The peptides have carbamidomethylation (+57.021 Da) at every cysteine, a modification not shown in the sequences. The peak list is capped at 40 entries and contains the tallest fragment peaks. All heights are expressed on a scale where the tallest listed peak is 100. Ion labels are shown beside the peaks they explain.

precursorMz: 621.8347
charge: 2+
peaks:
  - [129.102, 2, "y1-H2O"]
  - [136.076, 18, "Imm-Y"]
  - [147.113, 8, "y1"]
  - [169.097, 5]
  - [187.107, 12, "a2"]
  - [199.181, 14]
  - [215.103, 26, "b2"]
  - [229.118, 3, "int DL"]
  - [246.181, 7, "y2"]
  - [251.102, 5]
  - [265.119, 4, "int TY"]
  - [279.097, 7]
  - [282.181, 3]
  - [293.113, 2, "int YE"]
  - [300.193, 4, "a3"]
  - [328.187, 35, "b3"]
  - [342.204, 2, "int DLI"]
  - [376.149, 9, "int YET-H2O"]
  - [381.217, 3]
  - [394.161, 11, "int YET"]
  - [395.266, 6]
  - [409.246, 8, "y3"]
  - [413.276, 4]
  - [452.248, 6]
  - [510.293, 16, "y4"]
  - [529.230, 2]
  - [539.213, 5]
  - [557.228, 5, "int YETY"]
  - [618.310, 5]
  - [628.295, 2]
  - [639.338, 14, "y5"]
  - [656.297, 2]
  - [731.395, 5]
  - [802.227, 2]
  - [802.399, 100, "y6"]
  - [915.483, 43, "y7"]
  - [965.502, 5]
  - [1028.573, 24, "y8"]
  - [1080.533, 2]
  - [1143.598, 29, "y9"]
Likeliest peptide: VDLIYETYVK (confidence 0.99)
Mods: none; Calculated mass: 1241.6544 Da; Precursor mass error: +0.4 ppm; Share of listed intensity explained: 82%; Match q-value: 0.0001; Protein match: tRNA:m(4)X modification enzyme TRM13 (LOC113500164, A0A7E5W7R0); Protein positions: 126-135; Neutral mass: 1241.655 Da

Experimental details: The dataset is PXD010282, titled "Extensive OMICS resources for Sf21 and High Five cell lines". Species listed for the study: Spodoptera frugiperda and Trichoplusia ni. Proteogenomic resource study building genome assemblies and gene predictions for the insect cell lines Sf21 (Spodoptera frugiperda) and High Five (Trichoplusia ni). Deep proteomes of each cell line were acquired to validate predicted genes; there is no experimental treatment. Experimental condition: strain: High Five; material: cells; extract: tryptic peptides, high pH reversed-phase prefractionated; method: MaxQuant Andromeda peak list, HCD FTMS. Proteins were cut into peptides with trypsin. Multiply charged fragments may be listed at their singly charged m/z, since the data were charge-deconvoluted.